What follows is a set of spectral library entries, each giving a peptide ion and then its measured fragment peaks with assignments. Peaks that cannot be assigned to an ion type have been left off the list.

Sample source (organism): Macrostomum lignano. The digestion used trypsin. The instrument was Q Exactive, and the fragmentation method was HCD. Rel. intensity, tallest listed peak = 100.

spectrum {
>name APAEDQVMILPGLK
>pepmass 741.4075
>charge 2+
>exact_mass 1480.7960
                     Mass    relative abundance [%]                Annotation
                  129.103                         8                    y1-H2O
                  130.086                         7                    y1-NH3
                  141.102                        42                        a2
                  147.113                         9                        y1
                  155.082                        11               internal PG
                  169.097                        50                        b2
                  201.087                         5               internal AE
                  222.124                         4                    b3-H2O
                  240.134                        17                        b3
                  244.093                         5               internal DQ
                  260.197                         7                        y2
                  268.166                        12              internal LPG
                  298.140                        18              internal PAE
                  317.218                         8                        y3
                  341.183                         5                        a4
                  343.161                         6              internal DQV
                  369.177                        10                        b4
                  396.261                         5                    y4-H2O
                  413.167                        14             internal PAED
                  414.271                       100                        y4
                  474.202                         4             internal DQVM
                  484.205                         7                        b5
                  527.356                        23                        y5
                  541.227                         8            internal PAEDQ
                  640.295                         8           internal PAEDQV
                  640.440                         8                        y6
                  705.889                         8                     y13++
                  711.334                         4                        b7
                  771.481                        19                        y7
                  842.372                         5                        b8
                  870.549                        10                        y8
                  955.454                         4                        b9
                  998.607                         7                        y9
                 1113.636                        10                       y10
                 1242.679                         9                       y11
                 1313.715                        10                       y12
}
Confidence: 99%

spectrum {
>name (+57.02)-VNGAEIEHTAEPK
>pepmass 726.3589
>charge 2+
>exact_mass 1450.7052
                     Mass    relative abundance [%]                Annotation
                  110.072                         5                immonium H
                  129.102                       100                        a1
                  147.113                         8                        y1
                  226.155                         9                    y2-H2O
                  244.165                        44                        y2
                  271.140                        18                        b2
                  328.161                        12                        b3
                  355.197                         5                    y3-H2O
                  439.194                         4             internal EHTA
                  545.293                         6                        y5
                  682.353                         6                        y6
                  811.397                         7                        y7
                  924.479                         5                        y8
                 1053.530                         4                        y9
                 1181.576                        11                       y11
                 1208.556                         6                       b11
                 1295.625                         7                       y12
}
Confidence: 90%